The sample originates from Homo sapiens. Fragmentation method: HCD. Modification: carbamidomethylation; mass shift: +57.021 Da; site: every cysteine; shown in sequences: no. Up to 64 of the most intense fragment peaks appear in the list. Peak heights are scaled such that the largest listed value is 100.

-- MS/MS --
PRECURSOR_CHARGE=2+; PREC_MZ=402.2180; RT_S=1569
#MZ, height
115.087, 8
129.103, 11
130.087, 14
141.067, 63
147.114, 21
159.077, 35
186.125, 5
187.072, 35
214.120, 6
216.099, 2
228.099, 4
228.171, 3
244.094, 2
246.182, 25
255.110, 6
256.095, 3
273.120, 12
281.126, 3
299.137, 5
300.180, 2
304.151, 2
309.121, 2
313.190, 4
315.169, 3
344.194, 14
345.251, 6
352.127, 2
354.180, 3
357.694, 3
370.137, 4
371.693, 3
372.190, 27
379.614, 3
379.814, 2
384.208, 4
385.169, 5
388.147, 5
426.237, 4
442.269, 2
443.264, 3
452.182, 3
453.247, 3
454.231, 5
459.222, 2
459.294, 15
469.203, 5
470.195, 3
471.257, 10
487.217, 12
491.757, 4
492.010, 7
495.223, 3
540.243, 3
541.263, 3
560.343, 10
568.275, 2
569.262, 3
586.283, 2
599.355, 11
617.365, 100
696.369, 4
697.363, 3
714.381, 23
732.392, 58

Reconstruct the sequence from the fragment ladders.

The neutral mass of the precursor (m/z 402.2180, 2+) is 802.421 Da.

y fragments, read from the C-terminus, starting with one water and one proton (19.018):
y1 147.114: +128.096 = K
y2 246.182: +99.068 = V
y3 345.251: +99.069 = V
y4 459.294: +114.043 = N
y5 560.343: +101.049 = T
y6 617.365: +57.022 = G
y7 732.392: +115.027 = D
Between the last y ion and the whole peptide (MH+): 71.04 = A

b series, read from the N-terminus, beginning at a proton (1.007):
b? 187.072: +186.065 = a gap that may be W, or A + D, or E + G (this step gives no order)
b? 244.094: +57.022 = G

ADGTNVVK matches; calculated mass 802.418 Da.

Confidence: 0.99
Annotation: 129.103 is y1-H2O | 130.087 is y1-NH3 | 147.114 is y1 | 159.077 is a2 | 186.125 is int. NV-CO | 187.072 is b2 | 214.120 is int. NV | 216.099 is a3 | 228.171 is y2-H2O | 244.094 is b3 | 246.182 is y2 | 255.110 is int. GTN-H2O | 273.120 is int. GTN | 300.180 is y6-H2O^2 | 313.190 is int. NVV | 315.169 is int. TNV | 345.251 is y3 | 357.694 is y7-H2O^2 | 372.190 is int. GTNV | 388.147 is int. DGTN | 442.269 is y4-NH3 | 459.294 is y4 | 540.243 is b6-H2O | 560.343 is y5 | 599.355 is y6-H2O | 617.365 is y6 | 714.381 is y7-H2O | 732.392 is y7